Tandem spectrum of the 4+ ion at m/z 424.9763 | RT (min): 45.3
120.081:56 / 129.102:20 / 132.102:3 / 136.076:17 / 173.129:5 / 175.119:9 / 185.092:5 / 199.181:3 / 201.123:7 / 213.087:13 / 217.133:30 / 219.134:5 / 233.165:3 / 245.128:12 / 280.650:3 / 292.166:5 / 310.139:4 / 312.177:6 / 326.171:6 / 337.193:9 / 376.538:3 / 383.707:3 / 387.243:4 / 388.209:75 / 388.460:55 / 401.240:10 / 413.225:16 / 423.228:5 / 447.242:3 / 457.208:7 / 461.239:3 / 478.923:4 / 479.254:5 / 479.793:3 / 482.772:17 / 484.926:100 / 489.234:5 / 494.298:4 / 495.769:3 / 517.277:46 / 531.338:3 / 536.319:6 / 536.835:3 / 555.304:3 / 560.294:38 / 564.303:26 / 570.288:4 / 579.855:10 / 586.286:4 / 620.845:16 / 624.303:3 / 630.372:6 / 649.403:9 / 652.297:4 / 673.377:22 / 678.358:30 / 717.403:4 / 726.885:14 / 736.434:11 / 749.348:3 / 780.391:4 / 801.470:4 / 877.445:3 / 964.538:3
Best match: FPPDIYYKIFTHR (confidence 0.99)
Modifications: none | Molecular formula: C84H117N19O19 | Matched intensity: 83% | Neutral mass: 1695.876 Da
Matched peaks:
  120.08 imm. F
  136.08 imm. Y
  175.12 y1
  185.09 internal PD-CO
  213.09 internal PD
  217.13 a2
  245.13 b2
  280.65 y4 2+
  292.17 internal YK
  310.14 internal PPD
  312.18 y2
  326.17 internal PDI
  337.19 y5 2+
  376.54 y8 3+
  388.21 y12 4+
  388.46 y12 4+ M+1
  401.24 y6 2+
  413.23 y3
  457.21 b4
  482.77 y7 2+
  484.93 y11 3+
  489.23 internal PDIY
  517.28 y12 3+
  555.30 y8-H2O 2+
  560.29 y4
  564.30 y8 2+
  570.29 b5
  586.29 internal PPDIY
  620.85 y9 2+
  652.30 internal PDIYY
  673.38 y5
  678.36 y10 2+
  726.89 y11 2+
  749.35 internal PPDIYY
  780.39 internal PDIYYK
  801.47 y6
  964.54 y7

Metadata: Sample conditions: run type: standard. MS/MS fragmentation: HCD. Sample: chemically synthesised peptides.